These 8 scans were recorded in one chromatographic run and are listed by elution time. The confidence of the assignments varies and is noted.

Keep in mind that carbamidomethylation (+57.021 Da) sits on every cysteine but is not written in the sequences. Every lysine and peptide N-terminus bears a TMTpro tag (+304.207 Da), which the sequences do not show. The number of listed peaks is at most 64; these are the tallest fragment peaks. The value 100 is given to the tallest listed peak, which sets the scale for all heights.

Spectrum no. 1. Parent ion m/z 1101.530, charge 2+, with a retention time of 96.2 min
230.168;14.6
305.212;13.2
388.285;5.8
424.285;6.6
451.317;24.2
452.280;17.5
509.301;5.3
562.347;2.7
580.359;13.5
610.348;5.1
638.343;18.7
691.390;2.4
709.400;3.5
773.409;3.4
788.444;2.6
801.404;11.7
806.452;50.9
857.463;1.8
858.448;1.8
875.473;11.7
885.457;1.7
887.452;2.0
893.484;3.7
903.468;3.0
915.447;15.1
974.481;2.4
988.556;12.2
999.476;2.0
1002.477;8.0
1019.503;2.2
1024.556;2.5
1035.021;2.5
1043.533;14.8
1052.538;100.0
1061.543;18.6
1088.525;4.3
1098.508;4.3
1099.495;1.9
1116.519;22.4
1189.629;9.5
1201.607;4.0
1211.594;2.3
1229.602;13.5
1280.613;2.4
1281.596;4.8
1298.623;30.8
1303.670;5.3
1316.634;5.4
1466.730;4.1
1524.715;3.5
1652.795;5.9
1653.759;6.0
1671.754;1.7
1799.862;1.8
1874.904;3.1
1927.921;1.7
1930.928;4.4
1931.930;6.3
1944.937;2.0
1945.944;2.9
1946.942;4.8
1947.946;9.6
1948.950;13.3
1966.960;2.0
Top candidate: FGEYNSNIS(+79.97)PEEK (0.99)
Elemental formula: C82[13C]14H147N18[15N]4O34P
Calculated mass: 2201.0539 Da
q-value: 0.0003
Assignments: 305.212 [cleaved tag]; 424.285 [a1]; 451.317 [y1]; 452.280 [b1]; 509.301 [b2]; 562.347 [y2-H2O]; 580.359 [y2]; 610.348 [a3]; 638.343 [b3]; 691.390 [y3-H2O]; 709.400 [y3]; 773.409 [a4]; 788.444 [y4-H2O]; 801.404 [b4]; 806.452 [y4]; 875.473 [y5-H3PO4]; 887.452 [a5]; 915.447 [b5]; 974.481 [a6]; 988.556 [y6-H3PO4]; 1002.477 [b6]; 1052.538 [prec-H3PO4^2]; 1088.525 [a7]; 1098.508 [b7-H2O]; 1099.495 [b7-NH3]; 1116.519 [b7]; 1189.629 [y8-H3PO4]; 1201.607 [a8]; 1211.594 [b8-H2O]; 1229.602 [b8]; 1298.623 [b9-H3PO4]; 1303.670 [y9-H3PO4]; 1466.730 [y10-H3PO4]; 1524.715 [b11-H3PO4]; 1652.795 [y12-H3PO4]; 1653.759 [b12-H3PO4]

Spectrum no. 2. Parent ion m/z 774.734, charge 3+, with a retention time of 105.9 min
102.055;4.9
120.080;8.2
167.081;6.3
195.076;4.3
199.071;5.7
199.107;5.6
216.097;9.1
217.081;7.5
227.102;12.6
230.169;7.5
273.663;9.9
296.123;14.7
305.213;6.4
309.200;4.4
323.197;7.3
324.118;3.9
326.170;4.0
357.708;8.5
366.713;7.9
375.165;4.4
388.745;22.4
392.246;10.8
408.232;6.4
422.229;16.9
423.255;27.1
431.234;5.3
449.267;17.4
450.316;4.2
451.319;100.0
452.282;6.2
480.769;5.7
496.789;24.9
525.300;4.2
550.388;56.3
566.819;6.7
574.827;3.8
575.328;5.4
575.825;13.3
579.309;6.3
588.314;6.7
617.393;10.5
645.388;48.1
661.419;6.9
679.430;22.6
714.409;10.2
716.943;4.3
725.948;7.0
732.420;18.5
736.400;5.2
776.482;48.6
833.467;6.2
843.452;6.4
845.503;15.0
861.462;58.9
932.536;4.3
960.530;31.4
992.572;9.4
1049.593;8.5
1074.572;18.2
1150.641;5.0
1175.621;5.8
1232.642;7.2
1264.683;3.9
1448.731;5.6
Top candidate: SGPVSEVNTGFS(+79.97)PEVK (0.99)
Elemental formula: C87[13C]14H163N20[15N]4O35P
Calculated mass: 2321.1801 Da
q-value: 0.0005
Cleavage: one end was not made by the enzyme
Assignments: 102.055 [imm(E)]; 120.080 [imm(F)]; 199.071 [int. SE-H2O]; 199.107 [int. PE-CO]; 216.097 [int. NT]; 217.081 [int. SE]; 227.102 [int. PE]; 305.213 [cleaved tag]; 326.170 [int. PEV]; 388.745 [y4^2]; 392.246 [b1]; 423.255 [y5-H3PO4^2]; 449.267 [b2]; 451.319 [y1]; 496.789 [y6-H3PO4^2]; 525.300 [y7-H3PO4^2]; 550.388 [y2]; 575.825 [y8-H3PO4^2]; 617.393 [a4]; 645.388 [b4]; 661.419 [y3-H2O]; 679.430 [y3]; 714.409 [b5-H2O]; 732.420 [b5]; 776.482 [y4]; 833.467 [a6]; 843.452 [b6-H2O]; 845.503 [y5-H3PO4]; 861.462 [b6]; 932.536 [a7]; 960.530 [b7]; 992.572 [y6-H3PO4]; 1049.593 [y7-H3PO4]; 1074.572 [b8]; 1150.641 [y8-H3PO4]; 1175.621 [b9]; 1232.642 [b10]; 1264.683 [y9-H3PO4]; 1448.731 [b12-H3PO4]

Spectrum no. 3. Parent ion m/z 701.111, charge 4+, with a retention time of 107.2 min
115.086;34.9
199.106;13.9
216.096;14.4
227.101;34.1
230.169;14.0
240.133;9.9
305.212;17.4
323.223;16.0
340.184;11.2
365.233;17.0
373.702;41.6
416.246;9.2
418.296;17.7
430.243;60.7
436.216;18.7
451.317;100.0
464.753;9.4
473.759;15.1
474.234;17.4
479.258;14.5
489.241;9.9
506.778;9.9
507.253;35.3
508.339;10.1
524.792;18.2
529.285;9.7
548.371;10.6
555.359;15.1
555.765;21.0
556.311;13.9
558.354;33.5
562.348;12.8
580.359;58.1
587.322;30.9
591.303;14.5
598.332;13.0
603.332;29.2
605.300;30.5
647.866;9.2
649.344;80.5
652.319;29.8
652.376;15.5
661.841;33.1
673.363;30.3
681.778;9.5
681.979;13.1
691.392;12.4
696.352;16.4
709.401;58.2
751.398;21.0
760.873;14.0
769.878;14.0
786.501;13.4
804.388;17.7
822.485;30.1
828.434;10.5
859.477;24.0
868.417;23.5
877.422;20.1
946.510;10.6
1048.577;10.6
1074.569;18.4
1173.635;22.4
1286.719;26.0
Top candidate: AVT(+79.97)PGHYVLSESQPELEEK (0.95)
Elemental formula: C109[13C]14H196N25[15N]4O42P
Calculated mass: 2800.4181 Da
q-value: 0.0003
Assignments: 305.212 [cleaved tag]; 340.184 [int. PEL]; 451.317 [y1]; 474.234 [b6^2]; 506.778 [b7-H3PO4^2]; 524.792 [y6^2]; 555.765 [b7^2]; 556.311 [b8-H3PO4^2]; 558.354 [b3-H3PO4]; 562.348 [y2-H2O]; 580.359 [y2]; 605.300 [b8^2]; 661.841 [b9^2]; 691.392 [y3-H2O]; 696.352 [b10-H2O^2]; 709.401 [y3]; 760.873 [b11-H2O^2]; 769.878 [b11^2]; 804.388 [b12-H2O^2]; 822.485 [y4]; 828.434 [b13-H3PO4^2]; 868.417 [b13-H2O^2]; 877.422 [b13^2]; 1048.577 [y6]

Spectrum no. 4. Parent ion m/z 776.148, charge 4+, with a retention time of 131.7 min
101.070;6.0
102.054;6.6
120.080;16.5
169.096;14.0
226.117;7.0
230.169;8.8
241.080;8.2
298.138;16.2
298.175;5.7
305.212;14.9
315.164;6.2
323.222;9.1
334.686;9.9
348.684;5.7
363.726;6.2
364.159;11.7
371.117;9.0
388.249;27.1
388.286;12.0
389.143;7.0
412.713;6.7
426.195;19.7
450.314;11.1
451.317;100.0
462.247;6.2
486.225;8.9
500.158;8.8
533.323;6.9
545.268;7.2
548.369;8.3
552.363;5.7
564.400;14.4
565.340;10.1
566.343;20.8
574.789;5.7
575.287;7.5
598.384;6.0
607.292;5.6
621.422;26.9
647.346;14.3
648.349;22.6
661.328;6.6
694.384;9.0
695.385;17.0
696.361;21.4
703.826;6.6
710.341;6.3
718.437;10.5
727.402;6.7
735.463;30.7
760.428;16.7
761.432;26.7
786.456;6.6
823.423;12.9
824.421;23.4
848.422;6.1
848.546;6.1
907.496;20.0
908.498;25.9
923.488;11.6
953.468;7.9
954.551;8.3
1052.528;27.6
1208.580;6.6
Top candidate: T(+79.97)PIQVESS(+79.97)PQPSLPAEQLNGLK (0.75); alternatively T(+79.97)PIQVES(+79.97)SPQPSLPAEQLNGLK (0.20)
Assignments (best match): 101.070 [imm(Q)]; 102.054 [imm(E)]; 298.138 [int. PAE]; 298.175 [int. PSL]; 305.212 [cleaved tag]; 426.195 [int. PAEQ]; 451.317 [y1]; 486.225 [b1]; 564.400 [y2]; 598.384 [b3-H3PO4]; 621.422 [y3]; 696.361 [b3]; 718.437 [y4-NH3]; 735.463 [y4]; 824.421 [b4]; 848.546 [y5]; 923.488 [b5]; 954.551 [b6-H3PO4]; 1052.528 [b6]; 1208.580 [b8-H3PO4]

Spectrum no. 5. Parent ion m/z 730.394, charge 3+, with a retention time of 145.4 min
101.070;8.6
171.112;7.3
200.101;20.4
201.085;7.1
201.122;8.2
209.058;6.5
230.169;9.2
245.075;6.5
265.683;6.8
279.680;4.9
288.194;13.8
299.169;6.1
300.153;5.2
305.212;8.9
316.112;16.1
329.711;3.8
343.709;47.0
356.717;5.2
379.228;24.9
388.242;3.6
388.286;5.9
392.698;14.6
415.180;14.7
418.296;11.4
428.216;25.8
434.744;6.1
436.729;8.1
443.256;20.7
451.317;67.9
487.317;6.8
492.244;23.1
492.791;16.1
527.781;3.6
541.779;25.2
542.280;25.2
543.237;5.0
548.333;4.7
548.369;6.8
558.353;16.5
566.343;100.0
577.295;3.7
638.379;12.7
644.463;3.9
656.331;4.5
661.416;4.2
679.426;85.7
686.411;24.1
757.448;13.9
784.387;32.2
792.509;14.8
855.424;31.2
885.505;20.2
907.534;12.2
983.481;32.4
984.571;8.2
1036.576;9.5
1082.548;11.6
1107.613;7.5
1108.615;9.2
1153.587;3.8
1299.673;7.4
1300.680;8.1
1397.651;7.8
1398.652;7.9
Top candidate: LS(+79.97)AQAQVAEDILDK (0.98)
Elemental formula: C80[13C]14H160N19[15N]4O33P
Calculated mass: 2188.1638 Da
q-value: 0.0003
Assignments: 101.070 [imm(Q)]; 171.112 [int. VA]; 200.101 [int. AQ]; 201.085 [int. AE]; 245.075 [int. ED]; 299.169 [int. AQV]; 300.153 [int. VAE]; 305.212 [cleaved tag]; 316.112 [int. AED]; 388.242 [y4-NH3^2]; 415.180 [int. VAED]; 418.296 [b1]; 451.317 [y1]; 487.317 [b2-H3PO4]; 548.333 [y2-H2O]; 558.353 [b3-H3PO4]; 566.343 [y2]; 656.331 [b3]; 661.416 [y3-H2O]; 679.426 [y3]; 686.411 [b4-H3PO4]; 757.448 [b5-H3PO4]; 784.387 [b4]; 792.509 [y4]; 855.424 [b5]; 885.505 [b6-H3PO4]; 907.534 [y5]; 983.481 [b6]; 984.571 [b7-H3PO4]; 1036.576 [y6]; 1082.548 [b7]; 1107.613 [y7]; 1108.615 [y7+i]; 1153.587 [b8]; 1299.673 [b10-H3PO4]; 1300.680 [b10-H3PO4+i]; 1397.651 [b10]; 1398.652 [b10+i]

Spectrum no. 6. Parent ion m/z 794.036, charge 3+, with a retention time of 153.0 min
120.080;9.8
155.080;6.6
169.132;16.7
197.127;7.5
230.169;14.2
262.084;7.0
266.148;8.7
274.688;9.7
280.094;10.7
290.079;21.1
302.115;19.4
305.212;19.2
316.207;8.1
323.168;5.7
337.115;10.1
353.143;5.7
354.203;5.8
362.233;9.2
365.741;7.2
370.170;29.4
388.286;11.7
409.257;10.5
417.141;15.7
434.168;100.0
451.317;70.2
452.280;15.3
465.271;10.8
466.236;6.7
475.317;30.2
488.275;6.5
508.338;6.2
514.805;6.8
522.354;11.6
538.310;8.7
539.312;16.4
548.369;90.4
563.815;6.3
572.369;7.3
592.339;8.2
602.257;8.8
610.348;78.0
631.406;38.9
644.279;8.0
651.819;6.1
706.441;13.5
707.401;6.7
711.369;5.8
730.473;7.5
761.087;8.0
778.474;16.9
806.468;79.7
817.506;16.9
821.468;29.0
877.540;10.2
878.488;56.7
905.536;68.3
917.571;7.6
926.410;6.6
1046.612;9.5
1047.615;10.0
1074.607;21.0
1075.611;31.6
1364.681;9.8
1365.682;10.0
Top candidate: FSAPVVPSS(+79.97)FNFGGPAPGM(+15.99)N (0.50); alternatively FSAPVVPS(+79.97)SFNFGGPAPGM(+15.99)N (0.50)
Assignments (best match): 120.080 [imm(F)]; 262.084 [y2-H2O]; 266.148 [int. PAP]; 280.094 [y2]; 302.115 [int. PGM(+15.99)]; 305.212 [cleaved tag]; 323.168 [int. GPAP]; 337.115 [y3]; 370.170 [y4-CH4SO]; 417.141 [y4-NH3]; 434.168 [y4]; 452.280 [b1]; 539.312 [b2]; 592.339 [b3-H2O]; 602.257 [y6]; 610.348 [b3]; 707.401 [b4]; 778.474 [a5]; 806.468 [b5]; 877.540 [a6]; 905.536 [b6]

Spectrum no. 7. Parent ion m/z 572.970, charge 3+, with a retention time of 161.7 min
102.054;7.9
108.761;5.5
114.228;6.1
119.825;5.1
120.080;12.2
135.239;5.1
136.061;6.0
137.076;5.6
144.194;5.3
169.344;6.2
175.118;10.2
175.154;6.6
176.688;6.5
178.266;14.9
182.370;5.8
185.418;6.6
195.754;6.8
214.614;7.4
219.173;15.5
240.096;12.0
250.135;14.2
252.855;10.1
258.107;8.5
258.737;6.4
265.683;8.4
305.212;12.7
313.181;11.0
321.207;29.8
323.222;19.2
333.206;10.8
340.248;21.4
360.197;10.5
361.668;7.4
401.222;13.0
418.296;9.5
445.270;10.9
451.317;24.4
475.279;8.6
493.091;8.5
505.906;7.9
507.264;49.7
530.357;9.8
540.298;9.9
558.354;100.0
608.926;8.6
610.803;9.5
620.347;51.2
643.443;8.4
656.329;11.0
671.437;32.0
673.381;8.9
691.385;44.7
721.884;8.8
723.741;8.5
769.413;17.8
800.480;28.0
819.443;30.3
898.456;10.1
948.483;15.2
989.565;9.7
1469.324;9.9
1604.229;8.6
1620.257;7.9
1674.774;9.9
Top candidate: AS(+79.97)LLEQALFNAR (0.98)
Elemental formula: C67[13C]7H123N18[15N]2O24P
Calculated mass: 1715.8932 Da
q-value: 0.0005
Assignments: 102.054 [imm(E)]; 120.080 [imm(F)]; 175.118 [y1]; 240.096 [int. EQ-H2O]; 258.107 [int. EQ]; 305.212 [cleaved tag]; 360.197 [y3]; 445.270 [b2-H3PO4]; 507.264 [y4]; 558.354 [b3-H3PO4]; 620.347 [y5]; 656.329 [b3]; 671.437 [b4-H3PO4]; 691.385 [y6]; 769.413 [b4]; 800.480 [b5-H3PO4]; 819.443 [y7]; 898.456 [b5]; 948.483 [y8]

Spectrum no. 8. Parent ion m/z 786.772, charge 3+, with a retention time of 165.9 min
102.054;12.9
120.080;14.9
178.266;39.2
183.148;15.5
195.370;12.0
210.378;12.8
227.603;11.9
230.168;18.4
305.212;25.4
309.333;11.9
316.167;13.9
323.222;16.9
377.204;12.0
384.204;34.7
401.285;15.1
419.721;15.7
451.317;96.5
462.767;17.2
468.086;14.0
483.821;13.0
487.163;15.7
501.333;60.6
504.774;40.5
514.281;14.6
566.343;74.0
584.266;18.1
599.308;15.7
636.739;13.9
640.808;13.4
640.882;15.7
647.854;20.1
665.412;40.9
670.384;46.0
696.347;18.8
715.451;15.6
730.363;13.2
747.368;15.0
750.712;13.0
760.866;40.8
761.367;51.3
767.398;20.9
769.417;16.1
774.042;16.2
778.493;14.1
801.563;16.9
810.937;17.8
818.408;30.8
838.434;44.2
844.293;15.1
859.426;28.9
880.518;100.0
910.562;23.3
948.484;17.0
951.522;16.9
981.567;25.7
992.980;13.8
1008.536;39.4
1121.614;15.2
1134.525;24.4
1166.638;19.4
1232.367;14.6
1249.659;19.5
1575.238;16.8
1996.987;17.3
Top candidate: LT(+79.97)PAAIGIANATPIPGDLLR (0.99)
Elemental formula: C97[13C]7H178N25[15N]2O32P
Calculated mass: 2357.3044 Da
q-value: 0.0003
Assignments: 305.212 [cleaved tag]; 401.285 [y3]; 501.333 [b2-H3PO4]; 599.308 [b2]; 670.384 [y6]; 767.398 [b4]; 838.434 [b5]; 880.518 [y8]; 910.562 [b7-H3PO4]; 951.522 [b6]; 981.567 [y9]; 1008.536 [b7]; 1121.614 [b8]; 1166.638 [y11]

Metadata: Recorded for this sample: fraction: 6. Enzymatic digestion was performed using trypsin. Precursor fragmentation: HCD.